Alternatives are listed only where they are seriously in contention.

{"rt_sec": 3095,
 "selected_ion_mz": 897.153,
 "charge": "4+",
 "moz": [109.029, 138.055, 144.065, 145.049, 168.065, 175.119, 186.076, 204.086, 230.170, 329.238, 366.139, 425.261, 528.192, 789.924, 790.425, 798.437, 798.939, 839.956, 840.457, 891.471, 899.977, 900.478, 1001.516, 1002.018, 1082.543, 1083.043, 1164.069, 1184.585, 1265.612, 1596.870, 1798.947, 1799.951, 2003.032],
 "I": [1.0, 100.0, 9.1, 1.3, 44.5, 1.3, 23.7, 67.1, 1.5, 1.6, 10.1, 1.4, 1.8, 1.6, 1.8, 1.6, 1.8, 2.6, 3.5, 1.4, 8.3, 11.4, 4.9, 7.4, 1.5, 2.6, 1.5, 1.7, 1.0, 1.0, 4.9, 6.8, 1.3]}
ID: [+229.1629]-VVN[+1987.7138]STTGPGEHLR with an M+2 precursor - highly likely, 90%
Elemental formula: C141[13C]4H240N25[15N]O77; Theoretical neutral mass: 3582.5768 Da; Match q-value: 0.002; Measured neutral mass: 3584.583 Da (M+2 peak); Stretches of unproven order: V2-E10, H11-L12
Annotated peaks:
mz,ion
138.055,oxonium HexNAc fragment
144.065,oxonium HexNAc fragment
168.065,oxonium HexNAc-2H2O
175.119,y1
186.076,oxonium HexNAc-H2O
204.086,oxonium HexNAc
230.170,whole tag
329.238,b1
366.139,oxonium HexHexNAc
425.261,y3
528.192,oxonium Hex2HexNAc
798.437,Y0²⁺
798.939,Y0²⁺ isotope
899.977,Y1²⁺
900.478,Y1²⁺ isotope
1001.516,Y2²⁺
1002.018,Y2²⁺ isotope
1082.543,Y3²⁺
1083.043,Y3²⁺ isotope
1798.947,Y1
1799.951,Y1 isotope

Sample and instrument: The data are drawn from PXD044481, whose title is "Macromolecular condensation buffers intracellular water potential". The sample was prepared from Mus musculus. Primary mouse lung fibroblasts were adapted for two weeks to different temperatures and medium osmolarities to study proteome and phosphoproteome adaptation to changes in water potential. Ten samples (five conditions in duplicate) were TMT-labelled, pooled and fractionated. Sample details: material: primary lung fibroblasts; tmt channels: control, hypoosmotic, hyperosmotic, low temperature, high temperature (duplicates) mixed in one run. Proteins were cut into peptides with trypsin. Data were collected with HCD fragmentation on Q Exactive.